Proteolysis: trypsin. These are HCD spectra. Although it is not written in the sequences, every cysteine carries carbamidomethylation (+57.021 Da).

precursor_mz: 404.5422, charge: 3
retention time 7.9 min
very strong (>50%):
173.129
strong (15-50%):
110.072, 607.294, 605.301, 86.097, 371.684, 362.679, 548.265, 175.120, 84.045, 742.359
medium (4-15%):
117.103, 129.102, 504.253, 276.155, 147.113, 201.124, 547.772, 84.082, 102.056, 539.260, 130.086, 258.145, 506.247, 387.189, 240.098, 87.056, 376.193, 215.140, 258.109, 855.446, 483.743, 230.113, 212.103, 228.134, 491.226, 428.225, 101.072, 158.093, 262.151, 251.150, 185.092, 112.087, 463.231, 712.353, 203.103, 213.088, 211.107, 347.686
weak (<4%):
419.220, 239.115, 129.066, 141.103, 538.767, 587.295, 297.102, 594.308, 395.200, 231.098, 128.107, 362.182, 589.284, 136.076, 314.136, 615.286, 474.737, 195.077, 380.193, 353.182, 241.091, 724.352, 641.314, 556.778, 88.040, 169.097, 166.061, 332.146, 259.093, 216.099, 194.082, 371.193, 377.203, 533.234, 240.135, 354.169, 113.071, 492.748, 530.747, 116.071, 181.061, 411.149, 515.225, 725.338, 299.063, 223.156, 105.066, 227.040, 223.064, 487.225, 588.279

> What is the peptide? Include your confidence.
VQEIHTQNSR
Conf.: confident

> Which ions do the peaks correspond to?
- 84.05: immonium E-H2O
- 86.10: immonium L/I
- 87.06: immonium N
- 101.07: immonium Q
- 102.06: immonium E
- 110.07: immonium H
- 112.09: immonium R-NH3
- 158.09: y1-NH3
- 175.12: y1
- 211.11: b2-NH3
- 228.13: b2
- 262.15: y2
- 353.18: int QEI-H2O
- 362.18: int EIH-H2O
- 362.68: y6-H2O(2+)
- 371.19: int QEI
- 371.68: y6(2+)
- 376.19: y3
- 380.19: int EIH
- 419.22: y7-H2O(2+)
- 428.23: y7(2+)
- 483.74: y8-H2O(2+)
- 487.23: y4-NH3
- 492.75: y8(2+)
- 504.25: y4
- 547.77: y9-H2O(2+)
- 548.27: y9-NH3(2+)
- 556.78: y9(2+)
- 587.30: y5-H2O
- 588.28: y5-NH3
- 605.30: y5
- 724.35: y6-H2O
- 725.34: y6-NH3
- 742.36: y6
- 855.45: y7

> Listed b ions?
b2.

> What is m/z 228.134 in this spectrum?
The peak at m/z 228.134 is the ion b2, which here means the first 2 residues (VQ), charge 1+.

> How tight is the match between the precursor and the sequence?
Theoretical m/z 404.5424; mass error -0.6 ppm.

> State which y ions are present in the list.
y1, y2, y3, y4, y5, y6, y7, y8 and y9.